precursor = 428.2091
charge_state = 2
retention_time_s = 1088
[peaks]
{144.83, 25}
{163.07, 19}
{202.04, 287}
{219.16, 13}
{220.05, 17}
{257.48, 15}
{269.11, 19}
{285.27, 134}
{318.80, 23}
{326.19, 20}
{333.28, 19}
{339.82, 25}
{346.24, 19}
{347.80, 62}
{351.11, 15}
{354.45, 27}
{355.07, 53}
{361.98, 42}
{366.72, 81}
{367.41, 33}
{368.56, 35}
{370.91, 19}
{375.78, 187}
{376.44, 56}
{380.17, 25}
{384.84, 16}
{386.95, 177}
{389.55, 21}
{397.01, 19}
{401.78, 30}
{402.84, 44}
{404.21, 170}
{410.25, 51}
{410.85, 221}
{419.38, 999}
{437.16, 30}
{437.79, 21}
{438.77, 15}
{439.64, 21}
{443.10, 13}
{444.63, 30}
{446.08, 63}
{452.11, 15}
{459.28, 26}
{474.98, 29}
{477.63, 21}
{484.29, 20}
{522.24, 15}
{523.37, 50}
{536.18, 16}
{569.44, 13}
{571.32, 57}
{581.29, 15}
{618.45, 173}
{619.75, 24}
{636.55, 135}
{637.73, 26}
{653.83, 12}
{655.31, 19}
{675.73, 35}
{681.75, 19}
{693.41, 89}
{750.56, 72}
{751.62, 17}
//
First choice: FHHTIGGS (confidence 98%)
Elemental formula: C38H54N12O11 | Calculated monoisotopic mass: 854.4035 Da | Precursor mass error: +0.2 ppm | Explained intensity: 51% | Bond coverage: 5 of 7 | Protein's organism: Homo sapiens | Measured neutral mass: 854.404 Da | Order not fixed by the main ion series: F1-H2, H3-T4
Marked peaks: 419.38 p-H2O^2, 375.78 b7^2, 618.45 b5-H2O, 404.21 b3-H2O, 636.55 b5, 285.27 b2, 693.41 b6, 750.56 b7, 571.32 y6, 523.37 b4, 637.73 b5+i, 751.62 b7+i

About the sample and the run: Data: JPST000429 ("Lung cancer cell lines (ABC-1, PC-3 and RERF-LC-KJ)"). Species of origin: Homo sapiens. Sample details: strain: PC-3; material: cells; health: lung adenocarcinoma. Proteins were digested with trypsin. Acquisition: CID on LTQ Orbitrap. Expect fragment mass errors of up to 0.5 m/z.